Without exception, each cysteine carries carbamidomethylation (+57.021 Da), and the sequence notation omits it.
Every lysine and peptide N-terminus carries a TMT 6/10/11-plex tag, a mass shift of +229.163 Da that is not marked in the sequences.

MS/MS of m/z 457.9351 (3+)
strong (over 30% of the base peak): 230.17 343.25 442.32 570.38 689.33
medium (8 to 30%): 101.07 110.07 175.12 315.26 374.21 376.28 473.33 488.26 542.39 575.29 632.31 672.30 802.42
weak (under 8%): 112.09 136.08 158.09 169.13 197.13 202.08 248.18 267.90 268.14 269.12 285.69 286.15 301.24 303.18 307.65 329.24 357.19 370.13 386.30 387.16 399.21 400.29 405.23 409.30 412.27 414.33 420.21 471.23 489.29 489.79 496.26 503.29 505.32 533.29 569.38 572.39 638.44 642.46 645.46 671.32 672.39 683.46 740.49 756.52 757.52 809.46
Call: IVQIGGSNAQR
Match confidence: almost certain, 99%
Error: +0.1 ppm | Bonds covered: 10 of 10 | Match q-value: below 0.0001 | Neutral mass: 1370.783 Da
Explained peaks: 101.07 Q immonium, 112.09 R-NH3 immonium, 158.09 y1-NH3+, 175.12 y1+, 202.08 internal SN, 230.17 intact tag, 286.15 y2-NH3+, 303.18 y2+, 307.65 y6-H2O++, 315.26 a1+, 343.25 b1+, 357.19 y3-NH3+, 374.21 y3+, 414.33 a2+, 442.32 b2+, 471.23 y4-NH3+, 488.26 y4+, 542.39 a3+, 570.38 b3+, 575.29 y5+, 632.31 y6+, 671.32 y7-H2O+, 672.30 y7-NH3+, 683.46 b4+, 689.33 y7+, 740.49 b5+, 802.42 y8+

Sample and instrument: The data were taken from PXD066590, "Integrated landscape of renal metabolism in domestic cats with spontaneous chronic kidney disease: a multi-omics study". Sample organism: Felis catus. Experimental condition: material: kidney cortex. Proteolysis was carried out with trypsin. Instrument of acquisition: Orbitrap Fusion Lumos.